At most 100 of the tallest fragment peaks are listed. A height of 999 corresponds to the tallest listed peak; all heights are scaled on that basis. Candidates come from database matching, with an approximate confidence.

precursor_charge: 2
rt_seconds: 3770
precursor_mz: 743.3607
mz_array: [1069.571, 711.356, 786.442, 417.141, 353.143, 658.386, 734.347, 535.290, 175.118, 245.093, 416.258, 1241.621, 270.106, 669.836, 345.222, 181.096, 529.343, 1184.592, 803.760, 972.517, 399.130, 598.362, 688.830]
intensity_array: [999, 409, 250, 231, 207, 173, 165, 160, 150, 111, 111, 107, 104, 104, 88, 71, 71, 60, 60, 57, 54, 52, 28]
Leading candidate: M(ox)PGDPWQELAGLR, probability 99%
Elemental formula: C65H100N18O20S
Calculated monoisotopic mass: 1484.7082 Da
Intensity explained: 96%
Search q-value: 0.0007
Marked peaks: y1 175.118, b2-CH4SO 181.096, b2 245.093, internal PGD 270.106, y3 345.222, b4-CH4SO 353.143, b4-H2O 399.130, y4 416.258, b4 417.141, y5 529.343, y9^2 535.290, y6 658.386, y12^2 669.836, p-CH4SO^2 711.356, p-H2O^2 734.347, y7 786.442, y8 972.517, y9 1069.571, y10 1184.592, y11 1241.621

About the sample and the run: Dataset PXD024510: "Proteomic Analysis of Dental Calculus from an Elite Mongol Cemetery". Conditions of this sample: organism: Homo sapiens; material: dental calculus (archaeological); extract: SP3 protein extraction, trypsin digest. Digestion enzyme: trypsin. Analysis was carried out on Q Exactive.